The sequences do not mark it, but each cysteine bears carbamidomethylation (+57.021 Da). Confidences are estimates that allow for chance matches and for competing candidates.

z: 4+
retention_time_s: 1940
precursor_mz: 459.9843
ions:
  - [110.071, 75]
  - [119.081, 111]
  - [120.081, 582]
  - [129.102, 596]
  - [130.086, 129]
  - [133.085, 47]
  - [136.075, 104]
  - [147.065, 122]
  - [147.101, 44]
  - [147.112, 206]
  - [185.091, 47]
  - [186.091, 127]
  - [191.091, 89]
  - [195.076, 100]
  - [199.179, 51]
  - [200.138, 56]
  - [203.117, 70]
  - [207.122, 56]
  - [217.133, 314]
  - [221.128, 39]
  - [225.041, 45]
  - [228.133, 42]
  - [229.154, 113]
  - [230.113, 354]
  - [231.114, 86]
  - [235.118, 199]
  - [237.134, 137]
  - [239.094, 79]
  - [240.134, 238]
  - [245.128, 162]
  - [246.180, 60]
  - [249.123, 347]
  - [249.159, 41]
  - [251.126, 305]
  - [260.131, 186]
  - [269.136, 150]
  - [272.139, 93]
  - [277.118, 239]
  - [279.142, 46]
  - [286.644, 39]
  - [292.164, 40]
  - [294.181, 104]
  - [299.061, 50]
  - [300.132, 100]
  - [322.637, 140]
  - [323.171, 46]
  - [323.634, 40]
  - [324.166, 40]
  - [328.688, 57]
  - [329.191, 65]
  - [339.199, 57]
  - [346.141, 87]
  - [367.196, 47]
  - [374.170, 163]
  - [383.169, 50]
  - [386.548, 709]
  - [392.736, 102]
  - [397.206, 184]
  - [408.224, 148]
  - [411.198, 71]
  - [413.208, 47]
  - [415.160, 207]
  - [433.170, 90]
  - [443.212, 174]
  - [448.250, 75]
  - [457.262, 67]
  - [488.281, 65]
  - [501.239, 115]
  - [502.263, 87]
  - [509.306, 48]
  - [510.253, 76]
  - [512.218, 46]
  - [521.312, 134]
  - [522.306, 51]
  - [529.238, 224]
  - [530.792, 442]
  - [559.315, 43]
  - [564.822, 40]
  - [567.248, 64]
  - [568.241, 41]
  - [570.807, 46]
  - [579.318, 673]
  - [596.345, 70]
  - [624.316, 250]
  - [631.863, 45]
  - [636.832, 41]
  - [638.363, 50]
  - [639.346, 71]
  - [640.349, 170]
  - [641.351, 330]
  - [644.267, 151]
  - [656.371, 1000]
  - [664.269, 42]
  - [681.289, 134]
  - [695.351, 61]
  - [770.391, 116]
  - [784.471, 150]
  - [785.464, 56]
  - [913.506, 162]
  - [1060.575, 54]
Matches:
  TQSTFDPFEKPANQVK 99%
Mods: none
Error: +1.5 ppm
Protein: Cyclin-dependent kinase 14 (CDK14, O94921)
Residues: 76-91
Taxon: Homo sapiens
Precursor neutral mass: 1835.908 Da
Annotation: 147.112 -> y1 +K, 246.180 -> y2 +V, 488.281 -> y4 +NQ, 559.315 -> y5 +A, 656.371 -> y6 +P, 328.688 -> y6++, 784.471 -> y7 +K, 392.736 -> y7++, 913.506 -> y8 +E, 457.262 -> y8++, 1060.575 -> y9 +F, 530.792 -> y9++, 579.318 -> y10++ +P, 386.548 -> y10+++, 636.832 -> y11++ +D, 230.113 -> b2 +TQ, 129.102 -> y1-H2O, 130.086 -> y1-NH3, 229.154 -> y2-NH3, 639.346 -> y6-NH3, 448.250 -> y8-H2O++, 570.807 -> y10-NH3++, 374.170 -> internal PFE, 411.198 -> internal PANQ, 502.263 -> internal PFEK, 120.081 -> immonium F

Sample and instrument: The analysed material came from Homo sapiens. The proteins were cleaved with trypsin. Acquired with HCD fragmentation.